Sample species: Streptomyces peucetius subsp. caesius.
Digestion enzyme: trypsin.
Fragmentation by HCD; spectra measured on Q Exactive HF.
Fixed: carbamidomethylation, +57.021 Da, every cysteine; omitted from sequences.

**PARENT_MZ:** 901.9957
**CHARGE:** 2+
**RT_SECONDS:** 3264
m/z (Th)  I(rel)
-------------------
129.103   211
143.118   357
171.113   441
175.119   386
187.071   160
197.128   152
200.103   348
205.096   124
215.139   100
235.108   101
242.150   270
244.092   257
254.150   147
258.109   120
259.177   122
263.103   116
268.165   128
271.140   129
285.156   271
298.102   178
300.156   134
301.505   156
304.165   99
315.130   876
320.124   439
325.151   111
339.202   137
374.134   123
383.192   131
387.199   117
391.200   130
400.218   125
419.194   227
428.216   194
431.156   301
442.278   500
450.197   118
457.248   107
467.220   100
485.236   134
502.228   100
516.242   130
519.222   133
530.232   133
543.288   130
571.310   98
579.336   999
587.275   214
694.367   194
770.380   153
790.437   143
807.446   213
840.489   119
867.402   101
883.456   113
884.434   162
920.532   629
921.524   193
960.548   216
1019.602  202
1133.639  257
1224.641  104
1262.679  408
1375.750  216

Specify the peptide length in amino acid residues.
17 residues long.

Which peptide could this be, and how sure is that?
IGAGEIENVLLDHPAVR
Estimated confidence: very high
Close rivals: none found

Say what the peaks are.
y1 at 175.119; y4 at 442.278; y5 at 579.336; y6 at 694.367; y7 at 807.446; y8 at 920.532; y9 at 1019.602; y10 at 1133.639; y11 at 1262.679; y12 at 1375.750; b2 at 171.113; b3 at 242.150; b5 at 428.216; b9 at 883.456; b12 at 1224.641; a2 at 143.118; a5 at 400.218; int(AGE) at 258.109; int(PAV) at 268.165; int(GEI) at 300.156; int(GAGE) at 315.130

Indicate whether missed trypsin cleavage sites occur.
No missed cleavages.

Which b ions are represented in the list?
b2, b3, b5, b9 and b12.